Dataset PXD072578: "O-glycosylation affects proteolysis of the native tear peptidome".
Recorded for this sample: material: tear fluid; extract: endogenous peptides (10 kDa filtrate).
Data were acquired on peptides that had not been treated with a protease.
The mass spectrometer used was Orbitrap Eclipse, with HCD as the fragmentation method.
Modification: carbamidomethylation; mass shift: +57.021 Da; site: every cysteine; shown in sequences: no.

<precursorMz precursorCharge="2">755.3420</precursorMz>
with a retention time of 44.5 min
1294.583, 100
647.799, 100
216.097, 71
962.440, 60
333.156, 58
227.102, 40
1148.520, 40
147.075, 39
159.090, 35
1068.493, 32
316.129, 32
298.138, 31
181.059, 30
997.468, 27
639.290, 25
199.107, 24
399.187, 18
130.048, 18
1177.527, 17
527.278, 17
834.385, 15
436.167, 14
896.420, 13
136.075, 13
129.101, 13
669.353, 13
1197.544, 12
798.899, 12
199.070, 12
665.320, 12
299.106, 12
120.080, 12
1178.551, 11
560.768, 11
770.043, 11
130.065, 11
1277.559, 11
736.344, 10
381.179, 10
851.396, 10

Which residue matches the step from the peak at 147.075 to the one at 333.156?
Spacing 186.081 -> tryptophan (W), residue mass 186.079.

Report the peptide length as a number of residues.
Length: 12 residues.

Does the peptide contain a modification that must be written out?
Modifications to report: none.

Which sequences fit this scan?
- SQPEATKCFQWQ: 99%

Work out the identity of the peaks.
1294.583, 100 y10
647.799, 100 y10 2+
216.097, 71 b2
962.440, 60 n/a
333.156, 58 y2
227.102, 40 int(PE)
1148.520, 40 n/a
147.075, 39 y1
159.090, 35 W immonium
1068.493, 32 y8
316.129, 32 y2-NH3
298.138, 31 int(PEA)
181.059, 30 n/a
997.468, 27 y7
639.290, 25 y10-NH3 2+
199.107, 24 int(PE-CO)
399.187, 18 int(PEAT)
130.048, 18 y1-NH3
1177.527, 17 b10
527.278, 17 n/a
834.385, 15 n/a
436.167, 14 int(CFQ)
896.420, 13 y6
136.075, 13 n/a
129.101, 13 n/a
669.353, 13 n/a
1197.544, 12 y9
798.899, 12 n/a
199.070, 12 b2-NH3
665.320, 12 n/a
299.106, 12 n/a
120.080, 12 F immonium
1178.551, 11 n/a
560.768, 11 n/a
770.043, 11 n/a
130.065, 11 n/a
1277.559, 11 y10-NH3
736.344, 10 n/a
381.179, 10 n/a
851.396, 10 n/a

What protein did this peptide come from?
Lactotransferrin (LTF, P02788), residues 31 to 42.

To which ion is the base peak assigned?
Assignment for m/z 1294.583: y10, i.e. the last 10 residues (PEATKCFQWQ), charge 1+.

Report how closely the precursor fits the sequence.
The calculated m/z is 755.3432, so the error is -1.6 ppm.